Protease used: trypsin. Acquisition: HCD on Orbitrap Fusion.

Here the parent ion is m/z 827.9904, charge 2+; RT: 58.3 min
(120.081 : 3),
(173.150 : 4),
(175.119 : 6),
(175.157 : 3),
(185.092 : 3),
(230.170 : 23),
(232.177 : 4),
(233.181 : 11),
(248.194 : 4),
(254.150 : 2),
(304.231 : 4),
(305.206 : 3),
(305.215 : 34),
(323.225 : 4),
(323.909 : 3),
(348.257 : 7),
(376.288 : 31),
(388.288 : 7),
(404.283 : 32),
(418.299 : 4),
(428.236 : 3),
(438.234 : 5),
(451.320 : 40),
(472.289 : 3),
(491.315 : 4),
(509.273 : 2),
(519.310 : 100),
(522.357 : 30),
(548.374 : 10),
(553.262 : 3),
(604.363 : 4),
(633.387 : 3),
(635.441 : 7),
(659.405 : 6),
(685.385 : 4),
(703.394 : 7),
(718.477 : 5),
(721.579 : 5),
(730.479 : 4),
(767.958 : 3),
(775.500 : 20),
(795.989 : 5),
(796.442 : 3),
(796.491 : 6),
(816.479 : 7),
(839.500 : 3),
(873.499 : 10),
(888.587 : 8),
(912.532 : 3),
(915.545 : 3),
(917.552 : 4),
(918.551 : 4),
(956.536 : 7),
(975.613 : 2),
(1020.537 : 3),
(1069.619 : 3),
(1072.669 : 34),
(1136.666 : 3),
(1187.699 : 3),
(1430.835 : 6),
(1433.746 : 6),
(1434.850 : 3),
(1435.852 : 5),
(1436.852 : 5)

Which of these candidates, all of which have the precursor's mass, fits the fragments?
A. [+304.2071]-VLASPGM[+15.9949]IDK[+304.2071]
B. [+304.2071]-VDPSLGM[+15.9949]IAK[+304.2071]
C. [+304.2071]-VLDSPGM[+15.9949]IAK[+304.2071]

[+304.2071]-VDPSLGM[+15.9949]IAK[+304.2071], listed as B.

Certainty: 0.99
Labelled peaks:
451.320  y1
522.357  y2
635.441  y3
839.500  y5
1136.666  y8
404.283  b1
519.310  b2
703.394  b4
816.479  b5
873.499  b6
1020.537  b7
718.477  y4-CH4SO
775.500  y5-CH4SO
888.587  y6-CH4SO
975.613  y7-CH4SO
1072.669  y8-CH4SO
1187.699  y9-CH4SO
685.385  b4-H2O
956.536  b7-CH4SO
1069.619  b8-CH4SO
376.288  a1
491.315  a2
795.989  p-CH4SO++
185.092  int(PS)
305.215  tag ion
796.491  p-CH4SO++ 13C